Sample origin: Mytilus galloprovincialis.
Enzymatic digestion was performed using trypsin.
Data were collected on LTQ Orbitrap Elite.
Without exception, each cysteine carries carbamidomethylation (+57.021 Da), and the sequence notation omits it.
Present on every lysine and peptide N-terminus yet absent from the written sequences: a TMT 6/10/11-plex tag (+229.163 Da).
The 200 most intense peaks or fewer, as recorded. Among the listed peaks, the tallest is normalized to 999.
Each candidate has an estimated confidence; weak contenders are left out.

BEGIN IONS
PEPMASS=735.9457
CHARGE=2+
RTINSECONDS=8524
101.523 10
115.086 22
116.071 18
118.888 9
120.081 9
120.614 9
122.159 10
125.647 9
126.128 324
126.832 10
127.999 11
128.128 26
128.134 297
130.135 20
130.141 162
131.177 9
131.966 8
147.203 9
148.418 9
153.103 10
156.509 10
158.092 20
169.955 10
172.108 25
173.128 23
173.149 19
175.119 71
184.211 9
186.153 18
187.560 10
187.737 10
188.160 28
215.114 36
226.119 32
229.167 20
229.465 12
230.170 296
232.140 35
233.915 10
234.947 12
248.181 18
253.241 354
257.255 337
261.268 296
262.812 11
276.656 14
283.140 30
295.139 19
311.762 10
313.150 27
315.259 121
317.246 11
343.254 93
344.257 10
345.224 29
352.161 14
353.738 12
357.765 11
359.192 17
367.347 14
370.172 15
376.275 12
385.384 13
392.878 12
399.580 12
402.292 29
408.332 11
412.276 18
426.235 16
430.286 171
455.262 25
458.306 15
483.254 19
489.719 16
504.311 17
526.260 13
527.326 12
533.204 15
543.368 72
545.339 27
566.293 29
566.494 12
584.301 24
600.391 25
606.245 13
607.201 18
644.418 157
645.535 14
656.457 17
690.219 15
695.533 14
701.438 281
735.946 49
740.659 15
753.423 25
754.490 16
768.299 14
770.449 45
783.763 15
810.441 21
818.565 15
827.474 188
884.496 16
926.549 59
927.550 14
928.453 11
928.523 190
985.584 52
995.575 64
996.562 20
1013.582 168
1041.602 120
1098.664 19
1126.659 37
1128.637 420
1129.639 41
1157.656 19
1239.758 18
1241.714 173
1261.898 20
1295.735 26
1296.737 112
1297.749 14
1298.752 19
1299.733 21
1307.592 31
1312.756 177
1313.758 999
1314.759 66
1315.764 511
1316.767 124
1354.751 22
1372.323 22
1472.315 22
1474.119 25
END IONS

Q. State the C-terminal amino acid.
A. It is arginine (R).

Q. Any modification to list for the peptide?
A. Modifications to report: none.

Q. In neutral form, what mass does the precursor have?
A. 1469.877 Da [(m/z − 1.00728) × 2].

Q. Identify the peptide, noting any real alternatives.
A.
1. LSLTGPQSIIGR - 99%

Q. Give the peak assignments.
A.
ion	m/z
tag reporter	126.128
tag reporter	128.128
tag reporter	128.134
tag reporter	130.135
tag reporter	130.141
y1-NH3	158.092
y1	175.119
y2-NH3	215.114
whole tag	230.170
y2	232.140
GPQ internal	283.140
PQS-H2O internal	295.139
PQS internal	313.150
a1	315.259
b1	343.254
b1+i	344.257
y3	345.224
SLTG internal	359.192
GPQS internal	370.172
a2	402.292
b2-H2O	412.276
PQSI internal	426.235
b2	430.286
y4	458.306
y5-H2O	527.326
b3	543.368
y5	545.339
b4	644.418
b5	701.438
parent(2+)	735.946
y7-NH3	753.423
y7	770.449
y8-NH3	810.441
y8	827.474
b7	926.549
b7+i	927.550
y9	928.523
a8	985.584
b8-H2O	995.575
b8-NH3	996.562
b8	1013.582
y10	1041.602
a9	1098.664
b9	1126.659
y11	1128.637
y11+i	1129.639
b10	1239.758